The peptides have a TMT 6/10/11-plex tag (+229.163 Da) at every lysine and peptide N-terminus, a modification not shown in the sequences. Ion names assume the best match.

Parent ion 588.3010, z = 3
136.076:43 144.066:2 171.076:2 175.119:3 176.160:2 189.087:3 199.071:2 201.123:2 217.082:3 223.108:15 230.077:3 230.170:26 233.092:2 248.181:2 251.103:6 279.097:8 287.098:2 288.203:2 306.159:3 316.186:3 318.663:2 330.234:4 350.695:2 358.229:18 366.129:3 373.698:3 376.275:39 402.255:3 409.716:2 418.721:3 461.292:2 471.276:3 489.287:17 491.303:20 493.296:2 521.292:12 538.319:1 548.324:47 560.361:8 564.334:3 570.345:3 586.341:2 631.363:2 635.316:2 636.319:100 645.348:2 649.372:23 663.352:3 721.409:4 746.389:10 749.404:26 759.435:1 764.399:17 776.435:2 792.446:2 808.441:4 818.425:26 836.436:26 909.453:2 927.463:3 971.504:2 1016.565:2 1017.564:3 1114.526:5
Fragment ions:
m/z 136.076: Imm-Y
m/z 189.087: int. DT-CO
m/z 199.071: int. DT-H2O
m/z 201.123: int. IS
m/z 217.082: int. DT
m/z 223.108: int. SY-CO
m/z 230.170: tag ion
m/z 233.092: int. SY-H2O
m/z 251.103: int. SY
m/z 279.097: int. YD
m/z 316.186: y4-H2O++
m/z 330.234: a1
m/z 358.229: b1
m/z 366.129: int. SYD
m/z 373.698: y5-H2O++
m/z 376.275: y1
m/z 491.303: y2
m/z 493.296: a2
m/z 521.292: b2
m/z 548.324: y3
m/z 631.363: y4-H2O
m/z 636.319: b3
m/z 649.372: y4
m/z 721.409: a4
m/z 746.389: y5-H2O
m/z 749.404: b4
m/z 764.399: y5
m/z 808.441: a5
m/z 818.425: b5-H2O
m/z 836.436: b5
m/z 909.453: y6-H2O
m/z 927.463: y6
m/z 1114.526: b7
Best match: QYDISYDTGDK
Confidence: 99%
Mods: only the fixed ones; Chemical formula: C72[13C]8H121N15[15N]2O27; Precursor error: -0.9 ppm; Bond coverage: 10 of 10; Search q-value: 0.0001; Source protein: Glutamate decarboxylase (Gad1, P20228); Measured neutral mass: 1761.881 Da

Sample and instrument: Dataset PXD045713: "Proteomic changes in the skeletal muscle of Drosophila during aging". The sample analysed here came from Drosophila melanogaster. Sample conditions: run type: fraction series; strain: w1118; material: thorax (skeletal muscle), male; mixed conditions: age 1 week and 8 weeks; fraction: 6. Enzymatic digestion was performed using trypsin. The fragmentation method was HCD, and the measurements were made on Orbitrap Fusion.